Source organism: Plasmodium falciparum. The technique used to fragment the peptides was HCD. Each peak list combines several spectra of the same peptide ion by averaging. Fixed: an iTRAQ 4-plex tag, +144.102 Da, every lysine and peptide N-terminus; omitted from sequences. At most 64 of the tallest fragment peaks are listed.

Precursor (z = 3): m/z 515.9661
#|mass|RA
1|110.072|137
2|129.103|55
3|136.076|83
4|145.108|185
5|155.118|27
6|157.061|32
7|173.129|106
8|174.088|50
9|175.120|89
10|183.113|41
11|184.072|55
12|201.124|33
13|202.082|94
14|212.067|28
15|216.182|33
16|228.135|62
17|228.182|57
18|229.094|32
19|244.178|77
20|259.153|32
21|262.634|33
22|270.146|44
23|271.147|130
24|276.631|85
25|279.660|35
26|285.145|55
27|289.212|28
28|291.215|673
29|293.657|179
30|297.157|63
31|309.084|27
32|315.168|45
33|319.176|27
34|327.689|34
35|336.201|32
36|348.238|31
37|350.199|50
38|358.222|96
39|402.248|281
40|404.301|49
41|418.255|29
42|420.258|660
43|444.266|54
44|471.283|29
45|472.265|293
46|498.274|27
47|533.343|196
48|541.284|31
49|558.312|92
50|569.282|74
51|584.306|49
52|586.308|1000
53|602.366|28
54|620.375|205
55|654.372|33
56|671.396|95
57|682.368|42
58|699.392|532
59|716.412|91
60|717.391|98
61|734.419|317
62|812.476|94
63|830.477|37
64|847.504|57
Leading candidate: VNNNLLNSIEK
Probability: 0.99
Modified residues: only the fixed ones; Intensity explained: 79%; Backbone bonds with an ion: 10 of 10; Order taken from the database: none
Fragment assignments: {"586.308": "b4", "291.215": "y1", "420.258": "y2", "699.392": "b5", "734.419": "y5", "472.265": "b3", "402.248": "y2-H2O", "620.375": "y4", "533.343": "y3", "145.108": "tag ion", "173.129": "internal SI-CO", "717.391": "y5-NH3", "358.222": "b2", "671.396": "a5", "202.082": "internal NS", "812.476": "b6", "558.312": "a4", "716.412": "y5-H2O", "244.178": "b1", "569.282": "b4-NH3", "297.157": "internal LNS-H2O", "228.135": "internal NL", "847.504": "y6", "184.072": "internal NS-H2O", "444.266": "a3", "174.088": "internal NS-CO", "315.168": "internal LNS", "682.368": "b5-NH3", "183.113": "internal SI-H2O", "830.477": "y6-NH3", "216.182": "a1", "201.124": "internal SI", "229.094": "internal NN", "602.366": "y4-H2O"}